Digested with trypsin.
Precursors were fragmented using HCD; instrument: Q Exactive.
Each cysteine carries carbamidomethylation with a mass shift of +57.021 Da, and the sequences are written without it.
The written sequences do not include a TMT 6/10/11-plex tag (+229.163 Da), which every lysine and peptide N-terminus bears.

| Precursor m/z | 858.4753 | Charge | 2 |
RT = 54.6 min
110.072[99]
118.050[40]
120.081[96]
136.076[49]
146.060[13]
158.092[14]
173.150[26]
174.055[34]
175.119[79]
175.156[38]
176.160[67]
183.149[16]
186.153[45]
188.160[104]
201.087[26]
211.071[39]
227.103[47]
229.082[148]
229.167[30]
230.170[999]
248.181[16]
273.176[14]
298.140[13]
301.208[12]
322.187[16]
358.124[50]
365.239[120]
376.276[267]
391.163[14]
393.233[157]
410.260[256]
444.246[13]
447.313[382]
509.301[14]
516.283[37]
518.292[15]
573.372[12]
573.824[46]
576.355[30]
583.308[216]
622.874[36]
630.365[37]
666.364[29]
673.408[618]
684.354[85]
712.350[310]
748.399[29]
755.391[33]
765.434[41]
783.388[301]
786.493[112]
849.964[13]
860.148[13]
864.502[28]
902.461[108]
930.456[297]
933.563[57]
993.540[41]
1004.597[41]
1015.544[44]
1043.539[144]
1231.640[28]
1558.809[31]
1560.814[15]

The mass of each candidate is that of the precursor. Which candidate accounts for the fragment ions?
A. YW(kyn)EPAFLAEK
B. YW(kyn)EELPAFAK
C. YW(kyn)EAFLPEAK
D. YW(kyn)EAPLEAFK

Choice C, YW(kyn)EAFLPEAK.

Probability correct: 90%
Assigned peaks:
- imm. F, 120.08
- imm. Y, 136.08
- internal EA, 201.09
- internal PE, 227.10
- intact tag, 230.17
- internal PEA, 298.14
- a1, 365.24
- y1, 376.28
- internal W(kyn)EA, 391.16
- b1, 393.23
- y2, 447.31
- y3, 576.36
- b2, 583.31
- y4, 673.41
- a3, 684.35
- b3, 712.35
- a4, 755.39
- b4, 783.39
- y5, 786.49
- precursor-NH3++, 849.96
- a5, 902.46
- b5, 930.46
- y6, 933.56
- y7, 1004.60
- a6, 1015.54
- b6, 1043.54